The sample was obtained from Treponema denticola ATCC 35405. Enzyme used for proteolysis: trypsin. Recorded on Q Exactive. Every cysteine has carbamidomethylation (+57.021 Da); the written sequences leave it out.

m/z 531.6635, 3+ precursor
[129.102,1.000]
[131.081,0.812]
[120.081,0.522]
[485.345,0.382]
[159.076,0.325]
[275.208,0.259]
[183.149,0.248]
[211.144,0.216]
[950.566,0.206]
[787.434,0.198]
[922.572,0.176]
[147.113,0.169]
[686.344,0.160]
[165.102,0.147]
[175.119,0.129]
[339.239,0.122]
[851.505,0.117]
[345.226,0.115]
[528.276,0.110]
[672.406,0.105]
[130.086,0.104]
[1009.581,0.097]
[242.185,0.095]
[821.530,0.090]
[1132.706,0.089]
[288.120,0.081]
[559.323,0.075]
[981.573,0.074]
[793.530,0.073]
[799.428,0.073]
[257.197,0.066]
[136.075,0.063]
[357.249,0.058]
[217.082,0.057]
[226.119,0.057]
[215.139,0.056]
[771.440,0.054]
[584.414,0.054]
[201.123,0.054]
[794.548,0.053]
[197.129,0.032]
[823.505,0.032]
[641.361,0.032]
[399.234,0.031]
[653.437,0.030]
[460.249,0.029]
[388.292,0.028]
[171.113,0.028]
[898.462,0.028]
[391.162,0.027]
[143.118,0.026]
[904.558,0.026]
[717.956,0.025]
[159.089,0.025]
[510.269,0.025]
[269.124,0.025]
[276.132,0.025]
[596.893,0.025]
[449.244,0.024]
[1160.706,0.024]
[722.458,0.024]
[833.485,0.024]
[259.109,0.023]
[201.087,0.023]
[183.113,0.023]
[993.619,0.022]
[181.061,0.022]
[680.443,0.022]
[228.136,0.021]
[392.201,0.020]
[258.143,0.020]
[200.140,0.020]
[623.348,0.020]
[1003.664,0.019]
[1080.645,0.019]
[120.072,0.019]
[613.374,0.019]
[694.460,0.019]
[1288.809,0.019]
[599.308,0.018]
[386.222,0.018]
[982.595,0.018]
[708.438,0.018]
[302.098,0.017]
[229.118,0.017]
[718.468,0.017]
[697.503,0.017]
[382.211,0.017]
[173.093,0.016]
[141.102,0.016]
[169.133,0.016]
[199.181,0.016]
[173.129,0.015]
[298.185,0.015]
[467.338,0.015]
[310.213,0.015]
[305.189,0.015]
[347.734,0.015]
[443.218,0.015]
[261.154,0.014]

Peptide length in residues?
It has 14 residues.

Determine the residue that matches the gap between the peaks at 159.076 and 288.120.
The gap amounts to 129.044; the matching residue is glutamate (E) at residue mass 129.043.

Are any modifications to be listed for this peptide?
No, there is none to report.

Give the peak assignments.
129.102 = y1-18; 131.081 = a2; 485.345 = y4; 159.076 = b2; 275.208 = y2; 147.113 = y1; 686.344 = b6; 339.239 = internal PLK; 528.276 = internal ELER; 130.086 = y1-17; 288.120 = b3; 799.428 = b7; 257.197 = y2-18; 771.440 = a7; 584.414 = y5; 794.548 = y7; 399.234 = internal LER; 653.437 = y11^2; 388.292 = y3; 717.956 = y12^2; 596.893 = y10^2; 697.503 = y6; 467.338 = y4-18; 310.213 = internal PLV

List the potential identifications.
SAELERIPLVPLKK, probability 99%